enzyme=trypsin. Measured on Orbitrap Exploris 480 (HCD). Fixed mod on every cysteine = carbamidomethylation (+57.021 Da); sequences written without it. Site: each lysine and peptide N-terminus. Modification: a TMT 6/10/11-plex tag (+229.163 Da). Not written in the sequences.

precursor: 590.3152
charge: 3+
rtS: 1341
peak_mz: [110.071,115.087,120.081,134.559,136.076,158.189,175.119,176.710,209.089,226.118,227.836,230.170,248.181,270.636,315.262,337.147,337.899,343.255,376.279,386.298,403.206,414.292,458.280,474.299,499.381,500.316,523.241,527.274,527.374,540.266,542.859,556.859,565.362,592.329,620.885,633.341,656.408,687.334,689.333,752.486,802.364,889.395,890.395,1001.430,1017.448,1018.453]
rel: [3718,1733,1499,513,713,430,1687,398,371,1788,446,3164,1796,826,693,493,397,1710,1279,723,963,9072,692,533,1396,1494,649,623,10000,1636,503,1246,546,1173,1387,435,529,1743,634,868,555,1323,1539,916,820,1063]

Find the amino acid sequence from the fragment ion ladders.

Given a precursor m/z of 590.3152 and a charge of 3+, the neutral mass equals 1767.924 Da.

With water plus a proton (19.018) as the starting point, the y ladder from the C-terminus reads:
y1 175.119: +156.101 = R
y3 403.206: +228.087 = possibly M + P, or N + N
y4 540.266: +137.060 = H
y5 687.334: +147.068 = F
y6 802.364: +115.030 = D
y7 889.395: +87.031 = S
y8 1017.448: +128.053 = Q
Gap between the last y ion and the whole peptide (MH+): 751.48 = an unresolved gap

b ions, from the N-terminus, starting at a proton (1.007):
b1 343.255: +342.248 = L/I with the terminal +229.16
b2 414.292: +71.037 = A
b3 527.374: +113.082 = L/I
b5 752.486: +225.112 = possibly P + Q

What the steps support is LAL[225.112 Da]QSDFH[228.087 Da]R; they leave the rest open. L = Leu or Ile.

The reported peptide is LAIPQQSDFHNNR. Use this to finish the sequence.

225.112: PQ, 225.111 by calculation
228.087: NN, 228.086 by calculation
Total: 1767.922 Da calculated, 1767.924 Da from the precursor.

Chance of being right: 0.99
Assignments:
immonium H	110.071
immonium F	120.081
y1+	175.119
internal PQ	226.118
intact tag	230.170
y4++	270.636
a1+	315.262
b1+	343.255
a2+	386.298
y3+	403.206
b2+	414.292
a3+	499.381
y4-NH3+	523.241
b3+	527.374
y4+	540.266
y5+	687.334
b5+	752.486
y6+	802.364
y7+	889.395
y8+	1017.448